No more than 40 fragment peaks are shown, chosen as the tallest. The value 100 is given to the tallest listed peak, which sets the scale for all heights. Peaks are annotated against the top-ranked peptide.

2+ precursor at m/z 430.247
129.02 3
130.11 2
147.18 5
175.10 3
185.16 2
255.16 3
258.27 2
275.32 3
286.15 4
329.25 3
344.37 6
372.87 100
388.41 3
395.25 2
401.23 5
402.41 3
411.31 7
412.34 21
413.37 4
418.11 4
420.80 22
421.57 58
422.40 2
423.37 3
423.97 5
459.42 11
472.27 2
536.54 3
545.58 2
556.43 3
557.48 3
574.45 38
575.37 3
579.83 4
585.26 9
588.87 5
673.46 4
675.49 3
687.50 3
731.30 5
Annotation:
mz,ion
147.18,y1
275.32,y2
286.15,b3
372.87,y7²⁺
388.41,y3
401.23,b4
421.57,parent-H2O²⁺
459.42,y4
472.27,b5
556.43,y5-H2O
574.45,y5
575.37,y5 isotope
585.26,b6
687.50,y6
Best candidate: DGIDALKK (high)
PTMs: none
Monoisotopic mass: 858.4811 Da
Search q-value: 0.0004
Source protein: Ribosome-recycling factor (frr, Q8A5J0)
Protein positions: 136-143

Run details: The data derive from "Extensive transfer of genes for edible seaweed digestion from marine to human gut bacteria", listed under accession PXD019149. Organism: Bacteroides thetaiotaomicron. Sample details: strain: 3731. The proteins had been digested by trypsin. Acquired on LTQ Orbitrap Classic with CID. Fragment tolerance: 0.5 m/z.